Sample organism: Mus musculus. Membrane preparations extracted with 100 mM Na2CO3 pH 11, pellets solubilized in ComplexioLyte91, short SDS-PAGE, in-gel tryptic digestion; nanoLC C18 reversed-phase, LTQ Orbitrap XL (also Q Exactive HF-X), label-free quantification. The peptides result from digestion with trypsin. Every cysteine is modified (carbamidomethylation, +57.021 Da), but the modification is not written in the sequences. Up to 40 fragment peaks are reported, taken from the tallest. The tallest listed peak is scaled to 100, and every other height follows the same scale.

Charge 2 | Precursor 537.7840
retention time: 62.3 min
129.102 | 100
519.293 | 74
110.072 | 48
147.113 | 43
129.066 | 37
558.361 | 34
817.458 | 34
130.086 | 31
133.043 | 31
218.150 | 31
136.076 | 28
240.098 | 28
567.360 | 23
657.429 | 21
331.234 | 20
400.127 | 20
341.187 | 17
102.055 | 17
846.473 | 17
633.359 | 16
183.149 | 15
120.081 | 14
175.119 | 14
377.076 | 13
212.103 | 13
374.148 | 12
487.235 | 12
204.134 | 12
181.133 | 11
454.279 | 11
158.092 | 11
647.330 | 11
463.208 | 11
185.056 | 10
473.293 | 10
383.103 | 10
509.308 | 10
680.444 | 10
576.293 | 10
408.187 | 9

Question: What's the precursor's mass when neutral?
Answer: With 1.00728 as the proton mass, (m/z − 1.00728) × 2 = 1073.553 Da.

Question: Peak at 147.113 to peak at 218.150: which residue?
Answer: Gap of 71.037 observed, consistent with residue mass 71.037 for alanine (A).

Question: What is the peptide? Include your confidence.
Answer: EQCVNLLAK [firm, 99%]

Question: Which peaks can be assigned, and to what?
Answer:
  102.055 a1
  129.102 y1-H2O
  130.086 y1-NH3
  133.043 imm(C(cam))
  147.113 y1
  218.150 y2
  240.098 b2-H2O
  331.234 y3
  374.148 int. CVN
  400.127 b3-H2O
  487.235 int. CVNL
  558.361 y5
  657.429 y6
  817.458 y7

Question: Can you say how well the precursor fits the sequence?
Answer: Taking 537.7842 as the calculated m/z, the error equals -0.4 ppm.

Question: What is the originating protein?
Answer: F-box only protein 50 (Nccrp1, G3X9C2), residues 147 to 155.

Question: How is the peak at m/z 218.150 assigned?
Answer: The peak at m/z 218.150 is assigned to y2, which represents the last 2 residues (AK), charge 1+.